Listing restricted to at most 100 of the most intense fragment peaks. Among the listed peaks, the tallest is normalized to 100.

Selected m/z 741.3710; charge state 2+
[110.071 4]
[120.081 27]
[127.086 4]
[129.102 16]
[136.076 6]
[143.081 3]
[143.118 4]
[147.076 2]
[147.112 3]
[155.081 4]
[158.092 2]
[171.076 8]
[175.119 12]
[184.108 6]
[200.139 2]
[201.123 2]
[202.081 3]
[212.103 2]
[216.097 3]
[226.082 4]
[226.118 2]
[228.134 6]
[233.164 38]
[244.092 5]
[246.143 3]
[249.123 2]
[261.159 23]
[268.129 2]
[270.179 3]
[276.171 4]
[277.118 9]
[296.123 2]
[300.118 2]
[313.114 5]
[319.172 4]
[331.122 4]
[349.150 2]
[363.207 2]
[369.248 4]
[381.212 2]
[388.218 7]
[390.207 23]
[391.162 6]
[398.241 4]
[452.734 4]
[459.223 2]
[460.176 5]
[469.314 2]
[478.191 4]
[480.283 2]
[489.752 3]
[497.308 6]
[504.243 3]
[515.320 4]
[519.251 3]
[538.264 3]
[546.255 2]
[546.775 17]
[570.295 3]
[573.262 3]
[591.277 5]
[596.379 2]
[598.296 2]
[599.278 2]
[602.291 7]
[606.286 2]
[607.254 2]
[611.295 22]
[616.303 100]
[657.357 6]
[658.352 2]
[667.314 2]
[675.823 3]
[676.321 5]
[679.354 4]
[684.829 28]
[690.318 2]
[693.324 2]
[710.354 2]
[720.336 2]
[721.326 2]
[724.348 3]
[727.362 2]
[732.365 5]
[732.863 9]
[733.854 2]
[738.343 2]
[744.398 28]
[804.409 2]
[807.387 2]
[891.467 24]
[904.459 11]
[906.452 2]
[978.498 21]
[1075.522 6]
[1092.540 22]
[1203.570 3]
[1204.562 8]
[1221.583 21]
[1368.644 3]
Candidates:
1. IFENSFKPEAGSR (confident, 99%)
PTMs: none; Calculated mass: 1480.7310 Da; Precursor error: -2.4 ppm; Protein match: Collagen alpha-1(XIV) chain (COL14A1, Q05707); Protein positions: 244-256; Neutral mass: 1480.727 Da; Residues whose order the peaks leave open: E3-N4, G11-S12
Peak annotations:
- y1 +R, 175.119
- y3 +GS, 319.172
- y5 +EA, 519.251
- y6 +P, 616.303
- y7 +K, 744.398
- y8 +F, 891.467
- y9 +S, 978.498
- y9²⁺, 489.752
- y11 +EN, 1221.583
- y11²⁺, 611.295
- y12 +F, 1368.644
- y12²⁺, 684.829
- b2 +IF, 261.159
- b4 +EN, 504.243
- b5 +S, 591.277
- b6 +F, 738.343
- b9 +KPE, 1092.540
- b9²⁺, 546.775
- y1-NH3, 158.092
- y6-H2O, 598.296
- y6-NH3, 599.278
- y11-NH3, 1204.562
- y12-H2O²⁺, 675.823
- y12-NH3²⁺, 676.321
- b5-H2O, 573.262
- b6-H2O, 720.336
- b11-NH3, 1203.570
- b11-NH3²⁺, 602.291
- a2, 233.164
- prec-H2O²⁺, 732.365
- prec-NH3²⁺, 732.863
- int. NS, 202.081
- int. AGS, 216.097
- int. EN-H2O, 226.082
- int. EN, 244.092
- int. FE-CO, 249.123
- int. FK, 276.171
- int. FE, 277.118
- int. ENS-H2O, 313.114
- int. ENS, 331.122
- int. NSF, 349.150
- int. FEN, 391.162
- int. FENS, 478.191
- F immonium, 120.081

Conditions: The sample was taken from Homo sapiens. Sample details: material: lung tissue; clinical group: lung adenocarcinoma tumor; method: nanoLC-MS/MS, Q Exactive Plus, data-dependent, label-free. For these spectra the fragmentation method was HCD.